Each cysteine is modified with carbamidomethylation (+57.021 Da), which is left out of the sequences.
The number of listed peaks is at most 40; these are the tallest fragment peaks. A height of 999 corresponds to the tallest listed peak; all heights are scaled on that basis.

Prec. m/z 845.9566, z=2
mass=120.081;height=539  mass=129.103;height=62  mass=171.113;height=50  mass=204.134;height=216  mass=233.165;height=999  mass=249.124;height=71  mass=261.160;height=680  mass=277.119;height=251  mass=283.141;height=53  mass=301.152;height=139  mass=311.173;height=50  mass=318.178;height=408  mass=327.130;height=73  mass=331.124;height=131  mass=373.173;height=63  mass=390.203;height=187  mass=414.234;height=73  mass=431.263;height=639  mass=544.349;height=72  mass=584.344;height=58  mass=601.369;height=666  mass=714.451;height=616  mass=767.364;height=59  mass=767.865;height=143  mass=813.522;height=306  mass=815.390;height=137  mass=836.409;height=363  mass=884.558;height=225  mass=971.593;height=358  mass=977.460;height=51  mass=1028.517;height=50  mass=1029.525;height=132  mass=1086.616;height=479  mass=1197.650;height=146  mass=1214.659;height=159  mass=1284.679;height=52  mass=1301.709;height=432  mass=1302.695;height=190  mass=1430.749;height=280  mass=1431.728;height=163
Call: IFESQDSAVLGILNGK (prob. 0.99)
Theoretical neutral mass: 1689.8938 Da; Explained intensity: 84%; Backbone bonds with an ion: 12 of 15; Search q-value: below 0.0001; Organism: Brucella abortus; Measured neutral mass: 1689.899 Da; Order not fixed by the main ion series: I1-F2, S4-Q5, G15-K16
Annotation: 120.08 (imm(F)); 129.10 (y_1-H2O); 171.11 (int. AV); 204.13 (y_2); 233.17 (a_2); 249.12 (int. FE-CO); 261.16 (b_2); 277.12 (int. FE); 301.15 (y_3-NH3); 318.18 (y_3); 331.12 (int. SQD); 373.17 (int. DSAV); 390.20 (b_3); 414.23 (y_4-NH3); 431.26 (y_4); 544.35 (y_5); 584.34 (y_6-NH3); 601.37 (y_6); 714.45 (y_7); 813.52 (y_8); 884.56 (y_9); 971.59 (y_10); 977.46 (b_9); 1086.62 (y_11); 1197.65 (y_12-NH3); 1284.68 (y_13-NH3); 1301.71 (y_13); 1430.75 (y_14)

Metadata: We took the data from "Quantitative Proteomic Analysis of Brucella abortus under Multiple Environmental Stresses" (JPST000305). Taxon: Brucella abortus. Recorded for this sample: strain: 104-M; material: cells. Cleaved with trypsin. Which instrument? Q Exactive.